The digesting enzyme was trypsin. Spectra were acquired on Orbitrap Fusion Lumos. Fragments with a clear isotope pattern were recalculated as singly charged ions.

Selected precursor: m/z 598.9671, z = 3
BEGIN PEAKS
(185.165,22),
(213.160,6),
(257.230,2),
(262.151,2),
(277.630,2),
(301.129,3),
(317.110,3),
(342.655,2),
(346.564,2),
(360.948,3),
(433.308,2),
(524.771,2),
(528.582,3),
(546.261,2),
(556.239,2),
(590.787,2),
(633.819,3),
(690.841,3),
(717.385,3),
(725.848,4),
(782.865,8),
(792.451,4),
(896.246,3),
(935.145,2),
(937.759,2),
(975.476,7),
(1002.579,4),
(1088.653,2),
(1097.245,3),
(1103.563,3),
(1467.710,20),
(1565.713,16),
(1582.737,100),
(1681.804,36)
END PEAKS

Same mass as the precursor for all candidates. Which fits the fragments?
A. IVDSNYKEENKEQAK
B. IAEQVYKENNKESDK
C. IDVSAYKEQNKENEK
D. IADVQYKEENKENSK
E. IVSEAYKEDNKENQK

Candidate A.

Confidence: near certain
Assignments:
| m/z | ion |
|---|---|
| 185.165 | a2+ |
| 213.160 | b2+ |
| 317.110 | int. DSN |
| 633.819 | y10++ |
| 690.841 | y11++ |
| 717.385 | y6+ |
| 725.848 | y12-NH3++ |
| 782.865 | y13-H2O++ |
| 975.476 | y8+ |
| 1103.563 | y9+ |
| 1467.710 | y12+ |
| 1565.713 | y13-NH3+ |
| 1582.737 | y13+ |
| 1681.804 | y14+ |